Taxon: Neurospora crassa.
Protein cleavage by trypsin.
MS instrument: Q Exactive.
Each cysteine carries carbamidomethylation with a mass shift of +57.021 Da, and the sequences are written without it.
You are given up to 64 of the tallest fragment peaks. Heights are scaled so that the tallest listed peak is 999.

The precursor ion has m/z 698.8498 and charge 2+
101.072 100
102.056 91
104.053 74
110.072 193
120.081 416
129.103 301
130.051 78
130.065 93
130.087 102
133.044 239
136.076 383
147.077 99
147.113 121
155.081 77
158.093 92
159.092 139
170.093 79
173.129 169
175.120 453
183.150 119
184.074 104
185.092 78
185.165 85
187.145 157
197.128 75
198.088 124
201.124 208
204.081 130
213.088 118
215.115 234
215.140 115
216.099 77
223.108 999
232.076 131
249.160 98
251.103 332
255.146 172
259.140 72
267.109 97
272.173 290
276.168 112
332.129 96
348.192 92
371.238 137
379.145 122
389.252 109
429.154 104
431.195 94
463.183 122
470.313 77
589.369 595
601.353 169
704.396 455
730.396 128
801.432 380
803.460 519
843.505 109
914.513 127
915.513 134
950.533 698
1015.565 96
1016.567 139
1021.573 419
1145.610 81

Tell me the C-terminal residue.
R = arginine.

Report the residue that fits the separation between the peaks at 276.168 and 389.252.
The spacing comes out at 113.084. That corresponds to leucine or isoleucine (L/I), residue mass 113.084.

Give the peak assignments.
175.12 -> y(1) | 276.17 -> y(2) | 389.25 -> y(3) | 589.37 -> y(5) | 704.40 -> y(6) | 803.46 -> y(7) | 950.53 -> y(8) | 1021.57 -> y(9) | 216.10 -> b(3) | 158.09 -> y(1)-NH3 | 259.14 -> y(2)-NH3 | 371.24 -> y(3)-H2O | 198.09 -> b(3)-H2O | 429.15 -> b(5)-H2O | 379.15 -> internal CAF | 120.08 -> imm F | 133.04 -> imm C(cam)

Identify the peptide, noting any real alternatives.
GGTCAFVDSILTR (99%)

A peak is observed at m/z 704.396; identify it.
For m/z 704.396, the assignment is y(6): the last 6 residues (DSILTR), charge 1+.